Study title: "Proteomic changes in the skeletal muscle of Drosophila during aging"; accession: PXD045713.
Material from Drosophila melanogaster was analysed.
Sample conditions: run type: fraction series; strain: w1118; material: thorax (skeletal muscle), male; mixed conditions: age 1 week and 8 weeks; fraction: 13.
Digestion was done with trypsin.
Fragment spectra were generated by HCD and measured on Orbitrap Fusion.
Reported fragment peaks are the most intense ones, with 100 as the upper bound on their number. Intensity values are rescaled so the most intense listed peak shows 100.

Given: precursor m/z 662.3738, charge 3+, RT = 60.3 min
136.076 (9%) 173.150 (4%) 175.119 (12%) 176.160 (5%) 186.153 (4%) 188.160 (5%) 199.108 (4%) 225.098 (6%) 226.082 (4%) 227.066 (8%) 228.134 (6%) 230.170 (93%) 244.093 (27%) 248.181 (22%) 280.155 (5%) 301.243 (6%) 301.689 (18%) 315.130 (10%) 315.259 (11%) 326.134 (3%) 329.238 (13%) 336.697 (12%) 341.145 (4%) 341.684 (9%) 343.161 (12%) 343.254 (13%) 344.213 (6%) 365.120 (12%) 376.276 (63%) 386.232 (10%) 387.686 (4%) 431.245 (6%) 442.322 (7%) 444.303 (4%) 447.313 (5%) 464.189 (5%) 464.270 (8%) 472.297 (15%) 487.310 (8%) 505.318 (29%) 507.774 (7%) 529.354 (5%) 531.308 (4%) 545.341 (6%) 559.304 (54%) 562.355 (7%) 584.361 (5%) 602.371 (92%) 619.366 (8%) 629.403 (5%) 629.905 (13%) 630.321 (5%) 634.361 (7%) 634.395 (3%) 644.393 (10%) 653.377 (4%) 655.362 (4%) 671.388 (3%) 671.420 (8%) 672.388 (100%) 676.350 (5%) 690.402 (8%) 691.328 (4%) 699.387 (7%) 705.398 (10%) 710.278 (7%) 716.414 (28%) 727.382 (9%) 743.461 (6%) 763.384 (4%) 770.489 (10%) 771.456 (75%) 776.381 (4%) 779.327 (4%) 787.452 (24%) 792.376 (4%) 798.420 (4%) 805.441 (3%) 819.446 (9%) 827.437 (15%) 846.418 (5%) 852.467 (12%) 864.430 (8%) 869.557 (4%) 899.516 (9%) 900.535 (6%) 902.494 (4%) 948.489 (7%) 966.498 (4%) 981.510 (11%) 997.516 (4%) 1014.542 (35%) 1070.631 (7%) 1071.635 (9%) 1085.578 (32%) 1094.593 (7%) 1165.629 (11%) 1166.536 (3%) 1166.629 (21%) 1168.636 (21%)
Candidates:
1) [+229.1629]-NSQLVQDAIANPEK[+229.1629] [99%]
Formula: C80[13C]8H147N21[15N]2O28
Error: +0.0 ppm
Matched intensity: 60%
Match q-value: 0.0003
Species: Drosophila melanogaster
Precursor neutral mass: 1984.100 Da
Annotation:
672.39	b4+
230.17	whole tag
602.37	y3+
771.46	b5+
376.28	y1+
559.30	b3+
1014.54	b7+
1085.58	b8+
505.32	y2+
716.41	y4+
244.09	internal QD
787.45	y5+
301.69	y3++
343.16	internal VQD
644.39	a4+
315.13	internal QDA
705.40	y11-NH3++
899.52	b6+
487.31	y2-H2O+
699.39	y4-NH3+
228.13	internal VQ
900.54	y6+
431.25	b2+
344.21	b1+
743.46	a5+
584.36	y3-H2O+
531.31	a3+
655.36	b4-NH3+
341.15	internal NPE
997.52	b7-NH3+